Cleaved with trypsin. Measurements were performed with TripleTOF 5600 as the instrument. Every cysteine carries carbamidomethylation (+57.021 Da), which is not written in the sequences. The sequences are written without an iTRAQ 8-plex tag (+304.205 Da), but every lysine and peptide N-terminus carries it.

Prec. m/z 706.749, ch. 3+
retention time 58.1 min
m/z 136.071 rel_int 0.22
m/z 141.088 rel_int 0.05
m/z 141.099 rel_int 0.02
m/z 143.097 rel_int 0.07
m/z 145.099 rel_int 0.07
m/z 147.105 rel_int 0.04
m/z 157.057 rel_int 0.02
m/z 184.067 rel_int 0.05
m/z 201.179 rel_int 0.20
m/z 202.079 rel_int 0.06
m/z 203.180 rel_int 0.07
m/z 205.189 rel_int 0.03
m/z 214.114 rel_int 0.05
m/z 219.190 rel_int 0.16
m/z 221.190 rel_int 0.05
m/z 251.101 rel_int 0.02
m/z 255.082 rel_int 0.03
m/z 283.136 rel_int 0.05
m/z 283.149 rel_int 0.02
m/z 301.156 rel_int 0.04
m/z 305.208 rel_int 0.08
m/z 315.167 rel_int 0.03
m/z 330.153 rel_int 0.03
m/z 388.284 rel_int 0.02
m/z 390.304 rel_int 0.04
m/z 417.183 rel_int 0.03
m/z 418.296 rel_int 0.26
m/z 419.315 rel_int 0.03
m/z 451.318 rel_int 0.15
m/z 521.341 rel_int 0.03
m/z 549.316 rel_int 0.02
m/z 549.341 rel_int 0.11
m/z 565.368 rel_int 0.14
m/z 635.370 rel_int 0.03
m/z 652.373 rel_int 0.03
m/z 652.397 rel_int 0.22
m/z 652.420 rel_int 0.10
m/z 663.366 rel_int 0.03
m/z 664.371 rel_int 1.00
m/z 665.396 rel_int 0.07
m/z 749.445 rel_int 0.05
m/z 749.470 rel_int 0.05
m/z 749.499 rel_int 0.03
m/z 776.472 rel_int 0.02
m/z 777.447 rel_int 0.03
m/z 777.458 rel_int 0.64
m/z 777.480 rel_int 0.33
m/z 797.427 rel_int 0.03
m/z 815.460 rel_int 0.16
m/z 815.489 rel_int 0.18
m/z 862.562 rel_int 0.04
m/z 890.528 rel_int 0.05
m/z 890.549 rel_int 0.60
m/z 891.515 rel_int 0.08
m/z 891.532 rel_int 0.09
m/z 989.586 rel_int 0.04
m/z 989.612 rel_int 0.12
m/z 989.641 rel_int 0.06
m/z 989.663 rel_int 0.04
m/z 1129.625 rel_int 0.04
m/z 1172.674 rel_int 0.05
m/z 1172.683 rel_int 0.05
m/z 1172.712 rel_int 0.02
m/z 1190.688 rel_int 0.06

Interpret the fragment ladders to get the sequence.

Precursor at m/z 706.749 and 3+, hence neutral mass 2117.225 Da.

y ladder as read from the C-terminus, with water plus a proton (19.018) as the base:
y1 451.318: +432.300 = K(+304.21)
y2 565.368: +114.050 = N
y3 652.397: +87.029 = S
y4 815.460: +163.063 = Y
y? 1129.625: +314.165 = a gap, left open
Whole peptide (MH+) minus the last y ion: 988.61 = a gap, left open

For the b series, read from the N-terminus and start from a proton (1.007):
b1 418.296: +417.289 = L/I with the terminal +304.21
b2 549.341: +131.045 = M
b3 664.371: +115.030 = D
b4 777.447: +113.076 = L/I
b5 890.528: +113.081 = L/I
b6 989.612: +99.084 = V
b8 1190.688: +201.076 = maybe N + S; order not shown

Between the cleavages of b 1190.688 and y 815.460, by the precursor mass: 113.09 = L/I

The steps fix LMDLLV<gap 201.076>LYSNK, where a mass stands for residues that they leave open. I and L are not distinguished.

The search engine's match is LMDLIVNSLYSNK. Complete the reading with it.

Gap 201.076 -> NS (201.075)
Total: 2117.202 Da calculated, 2117.225 Da from the precursor.

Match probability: 99%
Peak labels:
451.318  y1
565.368  y2
652.397  y3
815.460  y4
1129.625  y7
418.296  b1
549.341  b2
664.371  b3
777.447  b4
890.528  b5
989.612  b6
1190.688  b8
635.370  y3-17
1172.674  b8-18
390.304  a1
521.341  a2
315.167  internal-NSL